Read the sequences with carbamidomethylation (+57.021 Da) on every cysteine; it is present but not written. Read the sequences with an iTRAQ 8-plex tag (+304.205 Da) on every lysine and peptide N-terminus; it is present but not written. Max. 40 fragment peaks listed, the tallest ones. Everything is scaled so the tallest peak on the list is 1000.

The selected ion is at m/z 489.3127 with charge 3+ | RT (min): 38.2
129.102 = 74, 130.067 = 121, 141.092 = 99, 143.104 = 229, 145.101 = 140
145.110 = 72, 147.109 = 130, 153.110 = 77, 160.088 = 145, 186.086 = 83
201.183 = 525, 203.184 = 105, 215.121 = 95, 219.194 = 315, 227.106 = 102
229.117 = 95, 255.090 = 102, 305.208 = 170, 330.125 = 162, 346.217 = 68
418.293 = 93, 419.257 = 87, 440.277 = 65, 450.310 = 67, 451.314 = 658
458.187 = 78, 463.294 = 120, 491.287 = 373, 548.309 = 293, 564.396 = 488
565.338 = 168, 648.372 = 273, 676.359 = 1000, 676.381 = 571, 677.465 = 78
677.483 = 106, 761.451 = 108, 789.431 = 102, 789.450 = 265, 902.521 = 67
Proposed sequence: WGQIILK
Posterior probability: 0.99
PTMs: only the fixed ones | Molecular formula: C56[13C]14H116N16[15N]2O15 | Theoretical neutral mass: 1464.9278 Da | Intensity explained: 49% | Bonds covered: 6 of 6 | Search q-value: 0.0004 | Source protein: Aminopeptidase B (Rnpep, Q8VCT3) | Location: 575-581 | Neutral mass: 1464.916 Da | Residues the ladder does not order: none
Peak labels:
b3	676.359
y1	451.314
y2	564.396
b1	491.287
b2	548.309
a3	648.372
b4	789.450
intact tag	305.208
a1	463.294
a4	761.451
y3	677.483
b5	902.521

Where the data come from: The sample derives from Mus musculus. Sample details: material: cultured fibroblast cells; time: 24 h treatment; medium: DMEM with 10% fetal bovine serum; mixed in run: normal NIH-3T3 and Ras-transformed NIH-3T3 cells treated with vehicle (DMSO), geldanamycin, PU-H71 or pochoxime A. Proteolytic enzyme: trypsin. Data were collected on TripleTOF 5600.